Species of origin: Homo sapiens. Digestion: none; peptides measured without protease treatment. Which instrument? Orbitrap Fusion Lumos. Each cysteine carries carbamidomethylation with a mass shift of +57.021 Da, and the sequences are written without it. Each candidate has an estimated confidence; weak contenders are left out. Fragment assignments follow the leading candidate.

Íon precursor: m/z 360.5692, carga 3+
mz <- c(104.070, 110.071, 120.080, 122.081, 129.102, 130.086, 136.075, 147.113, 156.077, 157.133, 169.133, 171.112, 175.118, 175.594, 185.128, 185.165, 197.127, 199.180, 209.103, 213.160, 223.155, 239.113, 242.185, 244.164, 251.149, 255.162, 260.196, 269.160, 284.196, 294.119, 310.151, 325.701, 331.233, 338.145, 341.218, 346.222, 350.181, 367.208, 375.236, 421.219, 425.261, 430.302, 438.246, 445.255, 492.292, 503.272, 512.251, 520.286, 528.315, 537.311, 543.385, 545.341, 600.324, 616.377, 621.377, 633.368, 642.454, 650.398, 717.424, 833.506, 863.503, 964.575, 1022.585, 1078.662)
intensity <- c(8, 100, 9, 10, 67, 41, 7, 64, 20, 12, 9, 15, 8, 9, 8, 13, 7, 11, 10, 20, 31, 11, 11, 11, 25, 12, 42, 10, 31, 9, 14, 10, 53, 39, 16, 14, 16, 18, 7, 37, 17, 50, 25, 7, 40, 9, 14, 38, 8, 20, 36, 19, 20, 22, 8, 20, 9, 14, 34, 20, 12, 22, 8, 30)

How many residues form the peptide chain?
A total of 10 residues.

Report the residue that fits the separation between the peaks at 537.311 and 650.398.
Spacing 113.087 -> leucine or isoleucine (L/I), residue mass 113.084.

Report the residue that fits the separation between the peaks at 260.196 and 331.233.
The interval measures 71.037 and matches alanine (A), residue mass 71.037.

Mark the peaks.
- y1+, 147.113
- y2+, 260.196
- y3+, 331.233
- y4+, 430.302
- y5+, 543.385
- y6+, 642.454
- b3+, 367.208
- b4+, 438.246
- b5+, 537.311
- b5++, 269.160
- b6+, 650.398
- b6++, 325.701
- b7++, 375.236
- y1-H2O+, 129.102
- y1-NH3+, 130.086
- y2-H2O+, 242.185
- b3-NH3+, 350.181
- b3-NH3++, 175.594
- b4-NH3+, 421.219
- b5-NH3+, 520.286
- b6-NH3+, 633.368
- internal AL-CO, 157.133
- internal AV, 171.112
- internal AL, 185.128
- internal VL-CO, 185.165
- internal HA, 209.103
- internal VL, 213.160
- internal TH, 239.113
- internal AVL, 284.196
- internal THA, 310.151
- Imm-H, 110.071

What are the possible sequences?
KTHAVLVALK (0.99)

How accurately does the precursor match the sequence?
The m/z calculates to 360.5694, so the error is -0.5 ppm.

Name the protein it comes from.
Proteasome subunit alpha type-1 (PSMA1, P25786), residues 41 to 50.

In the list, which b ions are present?
b3, b4, b5, b6 and b7.

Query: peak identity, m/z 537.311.
m/z 537.311 corresponds to b5+, i.e. the first 5 residues (KTHAV), charge 1+.